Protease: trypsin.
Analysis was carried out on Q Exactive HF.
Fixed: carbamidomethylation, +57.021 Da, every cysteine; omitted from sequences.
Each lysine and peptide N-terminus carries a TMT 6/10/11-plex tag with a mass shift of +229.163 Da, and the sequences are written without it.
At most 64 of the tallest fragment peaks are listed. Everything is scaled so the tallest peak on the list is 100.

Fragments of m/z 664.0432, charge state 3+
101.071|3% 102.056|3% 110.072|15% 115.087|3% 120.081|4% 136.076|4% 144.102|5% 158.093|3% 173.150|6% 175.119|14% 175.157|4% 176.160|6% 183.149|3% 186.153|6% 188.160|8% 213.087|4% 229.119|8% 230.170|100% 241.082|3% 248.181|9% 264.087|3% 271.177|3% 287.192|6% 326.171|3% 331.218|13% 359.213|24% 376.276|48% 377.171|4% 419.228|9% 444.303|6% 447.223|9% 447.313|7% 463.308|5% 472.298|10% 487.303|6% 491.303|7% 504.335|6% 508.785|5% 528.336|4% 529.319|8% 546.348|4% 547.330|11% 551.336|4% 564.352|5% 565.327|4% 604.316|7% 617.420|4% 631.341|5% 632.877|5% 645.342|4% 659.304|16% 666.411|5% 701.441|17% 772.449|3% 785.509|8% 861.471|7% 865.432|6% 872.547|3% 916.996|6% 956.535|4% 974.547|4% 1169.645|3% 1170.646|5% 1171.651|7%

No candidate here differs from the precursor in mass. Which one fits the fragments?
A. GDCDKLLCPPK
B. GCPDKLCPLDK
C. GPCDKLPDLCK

B (GCPDKLCPLDK).

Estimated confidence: 99%
Interpreted peaks:
230.17,cleaved tag
376.28,y(1)
701.44,y(4)
659.30,b(4)
419.23,a(2)
447.22,b(2)
491.30,y(2)
861.47,y(5)
287.19,b(1)
508.79,b(5)^2
666.41,y(7)^2
645.34,b(7)^2
974.55,y(6)
565.33,b(6)^2
772.45,y(9)^2
326.17,internal PLD